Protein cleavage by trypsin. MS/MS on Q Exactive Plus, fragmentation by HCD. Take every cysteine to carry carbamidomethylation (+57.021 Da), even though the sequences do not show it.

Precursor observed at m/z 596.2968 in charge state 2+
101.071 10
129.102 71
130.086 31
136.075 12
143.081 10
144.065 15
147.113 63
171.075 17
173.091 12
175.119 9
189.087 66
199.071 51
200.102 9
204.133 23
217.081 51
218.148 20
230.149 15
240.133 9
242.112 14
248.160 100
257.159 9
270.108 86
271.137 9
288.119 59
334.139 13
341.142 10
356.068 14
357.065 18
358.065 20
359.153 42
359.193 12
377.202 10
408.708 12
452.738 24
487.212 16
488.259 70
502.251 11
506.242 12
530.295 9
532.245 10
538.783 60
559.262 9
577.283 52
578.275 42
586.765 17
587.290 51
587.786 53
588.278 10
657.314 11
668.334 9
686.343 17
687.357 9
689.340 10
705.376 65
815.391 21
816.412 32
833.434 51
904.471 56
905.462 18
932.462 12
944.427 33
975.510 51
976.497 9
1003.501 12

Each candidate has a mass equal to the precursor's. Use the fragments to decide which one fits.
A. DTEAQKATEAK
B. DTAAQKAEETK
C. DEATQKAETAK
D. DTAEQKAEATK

Option B, DTAAQKAEETK. Matches among the b and y ions: 6 for A, 19 for B, 3 for C and 10 for D.

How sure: very high, 99%
Ions assigned:
| m/z | ion |
|---|---|
| 101.071 | imm(Q) |
| 129.102 | y1-H2O |
| 130.086 | y1-NH3 |
| 143.081 | int. AA |
| 147.113 | y1 |
| 173.091 | int. TA |
| 189.087 | a2 |
| 199.071 | b2-H2O |
| 200.102 | int. AQ |
| 217.081 | b2 |
| 230.149 | y2-H2O |
| 248.160 | y2 |
| 257.159 | int. QK |
| 270.108 | b3-H2O |
| 271.137 | int. AAQ |
| 288.119 | b3 |
| 341.142 | b4-H2O |
| 359.153 | b4 |
| 359.193 | y3-H2O |
| 377.202 | y3 |
| 408.708 | y7-NH3(2+) |
| 452.738 | y8(2+) |
| 487.212 | b5 |
| 488.259 | y9(2+) |
| 506.242 | y4 |
| 538.783 | y10(2+) |
| 559.262 | y5-H2O |
| 577.283 | y5 |
| 587.290 | parent-H2O(2+) |
| 587.786 | parent-NH3(2+) |
| 668.334 | b7-H2O |
| 686.343 | b7 |
| 687.357 | y6-H2O |
| 705.376 | y6 |
| 815.391 | b8 |
| 816.412 | y7-NH3 |
| 833.434 | y7 |
| 904.471 | y8 |
| 944.427 | b9 |
| 975.510 | y9 |